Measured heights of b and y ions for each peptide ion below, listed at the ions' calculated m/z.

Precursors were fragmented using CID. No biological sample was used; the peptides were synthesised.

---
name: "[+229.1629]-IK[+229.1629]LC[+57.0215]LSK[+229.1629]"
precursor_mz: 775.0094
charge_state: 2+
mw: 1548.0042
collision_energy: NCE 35
data:
  343.254: 25  # b1
  376.276: 50  # y1
  463.308: 53  # y2
  487.317: 9  # b4++
  543.859: 5  # b5++
  576.392: 29  # y3
  587.375: 19  # b6++
  603.886: 100  # y6++
  700.512: 92  # b2
  736.422: 68  # y4
  813.596: 43  # b3
  849.507: 81  # y5
  973.627: 22  # b4
  1086.711: 41  # b5
  1173.743: 38  # b6
  1206.764: 82  # y6

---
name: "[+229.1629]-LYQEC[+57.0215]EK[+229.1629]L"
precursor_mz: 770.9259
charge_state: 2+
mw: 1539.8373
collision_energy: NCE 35
data:
  343.254: 35  # b1
  489.360: 41  # y2
  506.318: 26  # b2
  518.271: 1  # y6++
  599.802: 3  # y7++
  618.402: 12  # y3
  634.376: 25  # b3
  705.379: 100  # b7++
  763.419: 48  # b4
  778.433: 23  # y4
  907.476: 29  # y5
  923.449: 9  # b5
  1035.534: 30  # y6
  1052.492: 34  # b6
  1198.598: 57  # y7

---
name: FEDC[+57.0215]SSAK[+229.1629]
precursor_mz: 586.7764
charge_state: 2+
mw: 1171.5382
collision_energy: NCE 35
data:
  277.118: 25  # b2
  376.276: 100  # y1
  391.207: 5  # y5++
  392.145: 21  # b3
  447.313: 81  # y2
  448.721: 41  # y6++
  513.242: 9  # y7++
  534.345: 79  # y3
  552.176: 23  # b4
  621.377: 64  # y4
  639.208: 20  # b5
  726.240: 24  # b6
  781.408: 17  # y5
  797.277: 27  # b7
  896.435: 45  # y6
  1025.477: 1  # y7

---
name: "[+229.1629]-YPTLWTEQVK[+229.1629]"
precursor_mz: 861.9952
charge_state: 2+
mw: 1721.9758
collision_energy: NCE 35
data:
  376.276: 25  # y1
  393.234: 46  # b1
  475.344: 12  # y2
  490.286: 2  # b2
  591.334: 11  # b3
  603.403: 19  # y3
  665.882: 6  # y9++
  704.418: 19  # b4
  732.445: 14  # y4
  833.493: 35  # y5
  890.497: 12  # b5
  991.545: 7  # b6
  1019.572: 41  # y6
  1120.588: 13  # b7
  1132.656: 9  # y7
  1233.704: 5  # y8
  1248.646: 11  # b8
  1330.757: 100  # y9
  1347.715: 13  # b9

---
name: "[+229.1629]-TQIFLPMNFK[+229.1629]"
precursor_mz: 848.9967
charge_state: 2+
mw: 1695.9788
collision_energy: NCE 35
data:
  331.218: 7  # b1
  376.276: 10  # y1
  459.276: 23  # b2
  489.786: 1  # y6++
  523.344: 10  # y2
  572.361: 27  # b3
  637.387: 10  # y3
  719.429: 56  # b4
  768.428: 3  # y4
  832.513: 64  # b5
  865.480: 100  # y5
  929.566: 1  # b6
  978.564: 27  # y6
  1060.606: 4  # b7
  1125.633: 36  # y7
  1174.649: 5  # b8
  1238.717: 11  # y8
  1321.718: 5  # b9
  1366.775: 9  # y9

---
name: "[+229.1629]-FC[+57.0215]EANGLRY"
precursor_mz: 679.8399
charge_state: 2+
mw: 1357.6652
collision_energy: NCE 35
data:
  311.669: 3  # y5++
  338.182: 2  # y2
  377.239: 16  # b1
  451.266: 2  # y3
  491.724: 2  # y8++
  508.288: 51  # y4
  537.269: 12  # b2
  589.303: 100  # b8++
  622.331: 5  # y5
  666.312: 49  # b3
  693.368: 38  # y6
  737.349: 20  # b4
  822.410: 7  # y7
  851.392: 20  # b5
  908.413: 24  # b6
  982.441: 22  # y8
  1021.497: 22  # b7

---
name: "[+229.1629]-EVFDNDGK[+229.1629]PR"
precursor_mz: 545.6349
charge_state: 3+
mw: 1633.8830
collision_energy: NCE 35
data:
  175.119: 3  # y1
  272.172: 3  # y2
  343.729: 99  # y4++
  359.213: 5  # b1
  401.243: 2  # y5++
  458.281: 100  # b2
  515.778: 2  # y7++
  589.312: 2  # y8++
  605.350: 3  # b3
  638.846: 7  # y9++
  682.367: 15  # b8++
  686.451: 3  # y4
  720.377: 53  # b4
  730.893: 7  # b9++
  834.419: 1  # b5
  915.521: 1  # y6
  949.446: 35  # b6

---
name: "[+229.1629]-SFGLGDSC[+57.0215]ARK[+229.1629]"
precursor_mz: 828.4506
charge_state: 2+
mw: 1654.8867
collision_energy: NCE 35
data:
  317.202: 4  # b1
  376.276: 13  # y1
  425.742: 12  # y5++
  464.271: 3  # b2
  511.766: 2  # y7++
  521.292: 11  # b3
  596.819: 2  # y9++
  603.414: 3  # y3
  634.376: 15  # b4
  640.816: 9  # b10++
  670.353: 6  # y10++
  691.398: 7  # b5
  763.445: 15  # y4
  806.425: 100  # b6
  850.477: 94  # y5
  893.457: 2  # b7
  965.504: 3  # y6
  1022.525: 20  # y7
  1053.487: 2  # b8
  1124.524: 3  # b9
  1135.609: 3  # y8
  1192.631: 7  # y9
  1280.625: 18  # b10
  1339.699: 6  # y10

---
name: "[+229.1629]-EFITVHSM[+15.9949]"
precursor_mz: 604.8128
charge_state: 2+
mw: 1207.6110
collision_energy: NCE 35
data:
  253.085: 17  # y2
  352.176: 2  # y6++
  359.213: 4  # b1
  390.144: 27  # y3
  478.774: 75  # b6++
  489.213: 6  # y4
  506.281: 5  # b2
  522.290: 82  # b7++
  590.260: 10  # y5
  619.365: 10  # b3
  703.344: 3  # y6
  720.413: 27  # b4
  819.481: 100  # b5
  850.413: 5  # y7
  956.540: 37  # b6
  1043.572: 1  # b7